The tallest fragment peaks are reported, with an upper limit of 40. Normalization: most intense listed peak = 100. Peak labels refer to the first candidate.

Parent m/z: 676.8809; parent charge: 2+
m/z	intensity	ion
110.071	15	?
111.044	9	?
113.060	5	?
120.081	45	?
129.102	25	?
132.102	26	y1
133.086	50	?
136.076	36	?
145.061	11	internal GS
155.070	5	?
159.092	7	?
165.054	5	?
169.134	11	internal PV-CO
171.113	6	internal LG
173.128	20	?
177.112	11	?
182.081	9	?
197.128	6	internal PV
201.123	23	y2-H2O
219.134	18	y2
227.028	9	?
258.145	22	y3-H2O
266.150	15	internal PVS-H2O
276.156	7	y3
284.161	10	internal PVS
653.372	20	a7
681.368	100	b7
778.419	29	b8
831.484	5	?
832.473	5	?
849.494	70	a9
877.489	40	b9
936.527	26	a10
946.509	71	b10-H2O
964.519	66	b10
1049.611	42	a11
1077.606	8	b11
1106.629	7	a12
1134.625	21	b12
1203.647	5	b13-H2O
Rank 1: RPLAGGEPVSLGSL - 0.99
PTMs: none
Theoretical neutral mass: 1351.7460 Da
Matched intensity: 71%
Source protein: Glutathione peroxidase 1 (GPX1, P07203)
Protein positions: 22-35
Organism: Homo sapiens
Precursor neutral mass: 1351.747 Da

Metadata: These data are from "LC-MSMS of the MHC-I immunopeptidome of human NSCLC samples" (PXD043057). Organism of origin: Homo sapiens. Recorded for this sample: material: lung tumor tissue; clinical group: non-small cell lung carcinoma; extract: MHC class I immunoprecipitation (W6/32), eluted peptides. The samples were not digested with a protease. Data were collected on orbitrap.